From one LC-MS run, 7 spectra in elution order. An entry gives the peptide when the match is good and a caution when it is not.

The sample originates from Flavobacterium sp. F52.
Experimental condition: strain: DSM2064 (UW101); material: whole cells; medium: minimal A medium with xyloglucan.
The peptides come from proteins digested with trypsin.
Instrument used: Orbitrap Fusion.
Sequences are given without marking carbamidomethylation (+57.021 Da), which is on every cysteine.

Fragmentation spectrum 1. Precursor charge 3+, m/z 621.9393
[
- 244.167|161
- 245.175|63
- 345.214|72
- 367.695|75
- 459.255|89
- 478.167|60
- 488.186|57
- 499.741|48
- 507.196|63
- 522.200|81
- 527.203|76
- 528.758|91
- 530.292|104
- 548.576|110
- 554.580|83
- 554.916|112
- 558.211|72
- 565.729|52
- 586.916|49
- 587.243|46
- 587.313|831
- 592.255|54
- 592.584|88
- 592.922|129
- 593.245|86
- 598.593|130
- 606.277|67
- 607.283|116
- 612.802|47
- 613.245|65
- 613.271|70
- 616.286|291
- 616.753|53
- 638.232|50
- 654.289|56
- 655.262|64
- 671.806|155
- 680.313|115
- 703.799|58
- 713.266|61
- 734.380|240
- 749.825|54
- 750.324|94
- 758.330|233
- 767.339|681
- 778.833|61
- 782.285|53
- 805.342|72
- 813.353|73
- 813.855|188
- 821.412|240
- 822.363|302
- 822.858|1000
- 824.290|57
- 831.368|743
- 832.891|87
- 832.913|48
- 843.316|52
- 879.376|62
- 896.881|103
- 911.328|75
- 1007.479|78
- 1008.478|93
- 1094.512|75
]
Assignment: unassigned

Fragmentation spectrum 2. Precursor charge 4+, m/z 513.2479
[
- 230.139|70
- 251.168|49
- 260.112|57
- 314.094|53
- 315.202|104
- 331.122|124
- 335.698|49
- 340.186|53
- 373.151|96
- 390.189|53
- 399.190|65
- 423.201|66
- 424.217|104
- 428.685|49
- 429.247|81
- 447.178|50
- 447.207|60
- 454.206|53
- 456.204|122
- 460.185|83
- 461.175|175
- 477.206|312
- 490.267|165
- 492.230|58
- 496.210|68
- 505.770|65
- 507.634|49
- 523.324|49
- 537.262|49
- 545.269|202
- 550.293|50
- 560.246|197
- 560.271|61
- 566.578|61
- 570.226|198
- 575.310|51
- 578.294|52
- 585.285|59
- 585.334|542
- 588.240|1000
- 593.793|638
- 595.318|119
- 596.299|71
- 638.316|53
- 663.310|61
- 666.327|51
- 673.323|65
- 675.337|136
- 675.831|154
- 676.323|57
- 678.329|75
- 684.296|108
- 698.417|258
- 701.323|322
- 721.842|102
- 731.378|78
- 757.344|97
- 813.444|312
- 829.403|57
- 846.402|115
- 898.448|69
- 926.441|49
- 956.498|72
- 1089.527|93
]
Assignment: no peptide assigned

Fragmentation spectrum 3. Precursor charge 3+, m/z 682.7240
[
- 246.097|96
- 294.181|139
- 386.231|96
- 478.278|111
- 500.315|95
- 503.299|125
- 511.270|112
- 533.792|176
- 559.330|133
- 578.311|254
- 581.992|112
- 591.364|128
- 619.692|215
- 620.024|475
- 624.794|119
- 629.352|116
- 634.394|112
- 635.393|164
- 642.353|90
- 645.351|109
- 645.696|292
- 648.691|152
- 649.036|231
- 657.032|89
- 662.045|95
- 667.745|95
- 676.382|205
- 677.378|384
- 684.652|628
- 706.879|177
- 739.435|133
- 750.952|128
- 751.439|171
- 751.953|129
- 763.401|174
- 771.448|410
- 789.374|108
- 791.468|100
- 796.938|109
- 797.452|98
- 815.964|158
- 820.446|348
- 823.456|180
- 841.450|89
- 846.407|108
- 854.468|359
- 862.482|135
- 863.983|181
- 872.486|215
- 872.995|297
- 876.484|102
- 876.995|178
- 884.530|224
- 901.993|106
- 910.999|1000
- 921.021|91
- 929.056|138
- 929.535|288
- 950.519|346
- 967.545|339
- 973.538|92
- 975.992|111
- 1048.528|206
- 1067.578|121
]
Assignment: none found

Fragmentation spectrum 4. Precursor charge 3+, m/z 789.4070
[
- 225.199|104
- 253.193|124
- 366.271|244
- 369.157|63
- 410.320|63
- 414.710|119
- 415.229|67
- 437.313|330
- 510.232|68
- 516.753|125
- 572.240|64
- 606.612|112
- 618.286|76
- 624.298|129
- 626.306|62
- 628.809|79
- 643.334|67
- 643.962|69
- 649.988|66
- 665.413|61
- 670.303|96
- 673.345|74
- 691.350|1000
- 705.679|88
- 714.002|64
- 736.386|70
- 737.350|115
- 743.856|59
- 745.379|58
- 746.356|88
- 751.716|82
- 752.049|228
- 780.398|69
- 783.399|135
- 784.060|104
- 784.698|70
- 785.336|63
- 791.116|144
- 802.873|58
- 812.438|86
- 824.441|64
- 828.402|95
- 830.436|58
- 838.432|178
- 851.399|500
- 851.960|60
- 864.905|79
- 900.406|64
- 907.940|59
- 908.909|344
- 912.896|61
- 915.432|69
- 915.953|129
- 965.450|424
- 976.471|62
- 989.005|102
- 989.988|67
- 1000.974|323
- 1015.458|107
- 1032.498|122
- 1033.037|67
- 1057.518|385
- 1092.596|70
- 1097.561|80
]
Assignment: no peptide assigned

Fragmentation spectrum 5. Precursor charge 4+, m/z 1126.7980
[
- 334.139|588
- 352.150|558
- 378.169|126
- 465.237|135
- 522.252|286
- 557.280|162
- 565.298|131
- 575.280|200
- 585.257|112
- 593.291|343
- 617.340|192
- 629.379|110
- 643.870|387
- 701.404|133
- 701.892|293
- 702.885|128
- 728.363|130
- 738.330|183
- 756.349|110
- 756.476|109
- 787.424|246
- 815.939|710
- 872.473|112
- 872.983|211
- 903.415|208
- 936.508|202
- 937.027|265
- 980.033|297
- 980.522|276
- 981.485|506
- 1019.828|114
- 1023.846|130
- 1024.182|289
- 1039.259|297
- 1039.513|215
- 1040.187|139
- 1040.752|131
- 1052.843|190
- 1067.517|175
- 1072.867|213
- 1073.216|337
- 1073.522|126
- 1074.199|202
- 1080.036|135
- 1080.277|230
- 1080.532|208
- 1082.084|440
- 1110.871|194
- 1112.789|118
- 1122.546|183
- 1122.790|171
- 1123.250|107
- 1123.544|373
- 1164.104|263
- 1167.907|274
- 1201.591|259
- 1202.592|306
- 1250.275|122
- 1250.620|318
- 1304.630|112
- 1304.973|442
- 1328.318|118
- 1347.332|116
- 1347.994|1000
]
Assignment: not identified

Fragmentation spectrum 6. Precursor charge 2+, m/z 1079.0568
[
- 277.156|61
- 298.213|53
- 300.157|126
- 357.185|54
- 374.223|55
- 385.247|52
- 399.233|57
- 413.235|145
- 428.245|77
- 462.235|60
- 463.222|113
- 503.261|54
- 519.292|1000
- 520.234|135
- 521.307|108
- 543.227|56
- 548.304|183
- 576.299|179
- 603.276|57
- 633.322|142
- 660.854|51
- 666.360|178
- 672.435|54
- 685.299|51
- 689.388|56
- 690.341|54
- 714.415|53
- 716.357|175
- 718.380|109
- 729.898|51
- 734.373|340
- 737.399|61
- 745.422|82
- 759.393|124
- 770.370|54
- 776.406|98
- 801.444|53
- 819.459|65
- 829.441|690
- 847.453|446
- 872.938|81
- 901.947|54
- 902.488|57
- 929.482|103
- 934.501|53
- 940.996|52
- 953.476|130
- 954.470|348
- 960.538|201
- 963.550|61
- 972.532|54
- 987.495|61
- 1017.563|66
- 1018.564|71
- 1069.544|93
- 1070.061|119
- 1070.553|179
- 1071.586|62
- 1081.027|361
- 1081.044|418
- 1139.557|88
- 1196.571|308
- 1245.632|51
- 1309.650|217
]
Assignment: no reliable match
Part of the spectrum fits: ALDLYGTIIGWSEAFPQFK/2 at m/z 1078.55, with b3 (300.157), y4 (519.292), b5 (576.299), b6 (633.322), y5 (666.360), b7 (734.373), y6 (737.399), b8 (847.453), y8 (953.476), b9 (960.538), b10 (1017.563), y9 (1139.557), y10 (1196.571), y11 (1309.650)

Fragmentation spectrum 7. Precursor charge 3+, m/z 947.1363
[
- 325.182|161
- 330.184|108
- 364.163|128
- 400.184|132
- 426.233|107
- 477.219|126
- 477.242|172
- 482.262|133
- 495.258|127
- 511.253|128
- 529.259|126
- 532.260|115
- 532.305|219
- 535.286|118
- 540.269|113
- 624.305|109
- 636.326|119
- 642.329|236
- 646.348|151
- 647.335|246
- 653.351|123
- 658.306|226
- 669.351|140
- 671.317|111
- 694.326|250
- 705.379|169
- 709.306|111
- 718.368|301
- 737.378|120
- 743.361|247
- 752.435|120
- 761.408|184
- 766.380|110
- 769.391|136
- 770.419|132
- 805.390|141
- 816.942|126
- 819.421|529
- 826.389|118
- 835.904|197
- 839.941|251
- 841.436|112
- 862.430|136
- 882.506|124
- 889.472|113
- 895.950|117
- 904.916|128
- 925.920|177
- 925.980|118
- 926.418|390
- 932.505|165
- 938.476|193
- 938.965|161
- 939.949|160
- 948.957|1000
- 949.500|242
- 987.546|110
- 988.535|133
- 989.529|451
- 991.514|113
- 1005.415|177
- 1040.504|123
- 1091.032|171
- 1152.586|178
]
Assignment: unassigned